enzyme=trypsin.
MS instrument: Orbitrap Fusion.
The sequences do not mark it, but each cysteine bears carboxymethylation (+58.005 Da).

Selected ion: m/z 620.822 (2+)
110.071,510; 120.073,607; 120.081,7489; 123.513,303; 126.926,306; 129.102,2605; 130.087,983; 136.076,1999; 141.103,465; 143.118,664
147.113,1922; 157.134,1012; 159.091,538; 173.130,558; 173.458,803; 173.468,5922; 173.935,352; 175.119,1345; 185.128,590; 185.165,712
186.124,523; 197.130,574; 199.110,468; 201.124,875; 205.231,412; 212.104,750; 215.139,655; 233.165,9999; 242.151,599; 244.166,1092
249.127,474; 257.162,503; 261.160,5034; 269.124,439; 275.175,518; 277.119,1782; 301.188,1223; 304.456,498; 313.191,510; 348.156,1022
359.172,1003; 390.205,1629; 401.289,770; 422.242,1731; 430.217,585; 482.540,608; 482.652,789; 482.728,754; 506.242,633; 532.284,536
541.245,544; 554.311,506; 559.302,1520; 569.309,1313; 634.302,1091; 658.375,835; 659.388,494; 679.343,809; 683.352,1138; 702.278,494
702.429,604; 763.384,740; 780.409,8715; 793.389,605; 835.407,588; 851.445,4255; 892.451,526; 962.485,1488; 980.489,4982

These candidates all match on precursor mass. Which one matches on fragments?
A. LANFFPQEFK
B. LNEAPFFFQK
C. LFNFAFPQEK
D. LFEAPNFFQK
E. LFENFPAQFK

LFEAPNFFQK, choice D.

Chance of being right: 0.99
Assignments: Imm-F = 120.081, y(1)-H2O = 129.102, y(1)-NH3 = 130.087, y(1) = 147.113, int. PN = 212.104, a(2) = 233.165, int. FE-CO = 249.127, y(2)-H2O = 257.162, b(2) = 261.160, y(2) = 275.175, int. FE = 277.119, int. FEA = 348.156, int. PNF = 359.172, b(3) = 390.205, y(3) = 422.242, int. PNFF = 506.242, y(4) = 569.309, int. PNFFQ = 634.302, y(5) = 683.352, y(6)-NH3 = 763.384, y(6) = 780.409, y(7) = 851.445, y(8)-H2O = 962.485, y(8) = 980.489